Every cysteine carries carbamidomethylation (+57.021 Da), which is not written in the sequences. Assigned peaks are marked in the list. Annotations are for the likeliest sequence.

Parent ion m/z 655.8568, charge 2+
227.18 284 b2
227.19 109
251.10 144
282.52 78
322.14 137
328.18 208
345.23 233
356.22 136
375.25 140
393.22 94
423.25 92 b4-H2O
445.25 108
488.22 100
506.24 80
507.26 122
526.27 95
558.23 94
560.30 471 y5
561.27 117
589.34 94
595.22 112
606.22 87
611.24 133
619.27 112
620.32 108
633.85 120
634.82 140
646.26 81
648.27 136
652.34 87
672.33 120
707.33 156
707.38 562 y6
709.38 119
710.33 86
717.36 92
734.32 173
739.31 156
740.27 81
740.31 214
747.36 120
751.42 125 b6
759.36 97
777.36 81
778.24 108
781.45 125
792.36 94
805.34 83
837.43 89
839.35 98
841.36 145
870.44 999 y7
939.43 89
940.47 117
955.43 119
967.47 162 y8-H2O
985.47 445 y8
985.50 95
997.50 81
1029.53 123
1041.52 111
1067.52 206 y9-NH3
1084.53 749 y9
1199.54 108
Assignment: ILVDYFADNIK
Conf.: 0.99
Modifications: none; Formula: C62H95N13O18; Calculated mass: 1309.6918 Da; Error: +5.5 ppm; Explained intensity: 39%; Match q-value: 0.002; Neutral mass: 1309.699 Da

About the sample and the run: Proteolysis: trypsin. What were the spectra measured on? timsTOF Pro.